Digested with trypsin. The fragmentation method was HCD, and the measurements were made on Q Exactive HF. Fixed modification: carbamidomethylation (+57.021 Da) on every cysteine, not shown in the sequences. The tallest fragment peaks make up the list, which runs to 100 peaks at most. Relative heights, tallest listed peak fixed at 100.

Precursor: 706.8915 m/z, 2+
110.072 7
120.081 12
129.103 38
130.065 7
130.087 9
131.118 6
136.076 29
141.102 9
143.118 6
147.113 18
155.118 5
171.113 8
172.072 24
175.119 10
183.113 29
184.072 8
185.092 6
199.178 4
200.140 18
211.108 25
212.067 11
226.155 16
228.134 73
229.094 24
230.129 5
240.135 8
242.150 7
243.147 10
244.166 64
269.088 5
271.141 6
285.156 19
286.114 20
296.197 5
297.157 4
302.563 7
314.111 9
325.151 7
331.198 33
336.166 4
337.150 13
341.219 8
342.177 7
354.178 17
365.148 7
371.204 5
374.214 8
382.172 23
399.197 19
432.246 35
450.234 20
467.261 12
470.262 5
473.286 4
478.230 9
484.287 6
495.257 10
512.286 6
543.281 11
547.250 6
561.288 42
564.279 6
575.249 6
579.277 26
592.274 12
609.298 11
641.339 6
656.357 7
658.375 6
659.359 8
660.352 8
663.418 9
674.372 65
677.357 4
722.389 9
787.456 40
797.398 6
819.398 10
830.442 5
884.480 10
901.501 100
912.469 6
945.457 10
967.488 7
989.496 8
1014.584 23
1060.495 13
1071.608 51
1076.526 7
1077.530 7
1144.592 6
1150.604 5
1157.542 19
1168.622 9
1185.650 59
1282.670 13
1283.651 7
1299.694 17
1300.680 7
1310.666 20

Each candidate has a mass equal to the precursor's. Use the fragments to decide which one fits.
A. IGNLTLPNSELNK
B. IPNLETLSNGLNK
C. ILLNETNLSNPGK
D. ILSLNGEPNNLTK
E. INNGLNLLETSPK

Choice E (INNGLNLLETSPK). b and y ions that find a matching peak: 4 for A, 2 for B, 3 for C, 2 for D and 16 for E.

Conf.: 0.99
Fragment ions: 129.103 is y1-18, 130.087 is y1-17, 143.118 is int GL-28, 147.113 is y1, 171.113 is int GL, 172.072 is int NG, 185.092 is int SP, 200.140 is a2, 211.108 is b2-17, 226.155 is y2-18, 228.134 is b2, 229.094 is int NN, 244.166 is y2, 285.156 is int NGL, 286.114 is int NNG, 325.151 is b3-17, 331.198 is y3, 341.219 is int LNL, 342.177 is b3, 371.204 is a4, 382.172 is b4-17, 399.197 is b4, 432.246 is y4, 470.262 is int NLLE, 484.287 is a5, 495.257 is b5-17, 512.286 is b5, 543.281 is y5-18, 561.288 is y5, 609.298 is b6-17, 641.339 is y12-18^2, 656.357 is y6-18, 674.372 is y6, 722.389 is b7-17, 787.456 is y7, 884.480 is y8-17, 901.501 is y8, 1014.584 is y9, 1071.608 is y10, 1168.622 is y11-17, 1185.650 is y11, 1282.670 is y12-17, 1299.694 is y12